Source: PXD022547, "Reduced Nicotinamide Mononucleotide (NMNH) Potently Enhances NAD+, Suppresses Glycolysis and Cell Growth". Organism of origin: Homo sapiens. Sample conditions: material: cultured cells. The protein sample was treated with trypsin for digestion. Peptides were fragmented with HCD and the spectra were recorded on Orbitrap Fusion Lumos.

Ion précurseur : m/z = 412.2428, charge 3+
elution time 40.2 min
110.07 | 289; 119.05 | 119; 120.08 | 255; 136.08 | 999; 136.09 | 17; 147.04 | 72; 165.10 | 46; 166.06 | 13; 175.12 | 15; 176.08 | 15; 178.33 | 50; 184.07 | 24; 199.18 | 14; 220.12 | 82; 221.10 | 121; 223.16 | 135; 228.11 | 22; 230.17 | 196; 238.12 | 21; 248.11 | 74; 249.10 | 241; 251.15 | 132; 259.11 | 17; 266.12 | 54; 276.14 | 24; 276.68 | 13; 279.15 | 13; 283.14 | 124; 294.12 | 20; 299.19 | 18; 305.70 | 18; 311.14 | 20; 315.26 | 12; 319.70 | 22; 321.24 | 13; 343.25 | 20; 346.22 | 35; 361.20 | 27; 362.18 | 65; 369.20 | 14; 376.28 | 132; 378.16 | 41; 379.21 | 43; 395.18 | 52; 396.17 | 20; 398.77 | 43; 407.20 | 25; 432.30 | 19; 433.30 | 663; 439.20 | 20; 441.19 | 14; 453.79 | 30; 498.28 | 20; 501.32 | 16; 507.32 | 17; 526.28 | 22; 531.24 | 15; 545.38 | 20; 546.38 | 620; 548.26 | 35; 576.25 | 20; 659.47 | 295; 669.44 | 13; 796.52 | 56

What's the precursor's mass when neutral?
Applying (m/z − 1.00728) × 3 yields 1233.707 Da.

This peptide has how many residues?
It has 8 residues.

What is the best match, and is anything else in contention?
YFQHLLGK(tmt) (near certain)

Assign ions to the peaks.
136.08 → immonium Y
433.30 → y_2
546.38 → y_3
659.47 → y_4
110.07 → immonium H
120.08 → immonium F
230.17 → tag ion
223.16 → int. HL-CO
376.28 → y_1
251.15 → int. HL
283.14 → a_2
796.52 → y_5
266.12 → int. QH
398.77 → y_5++
379.21 → int. QHL
548.26 → a_4
276.14 → int. FQ
526.28 → int. FQHL
439.20 → b_3
576.25 → b_4
311.14 → b_2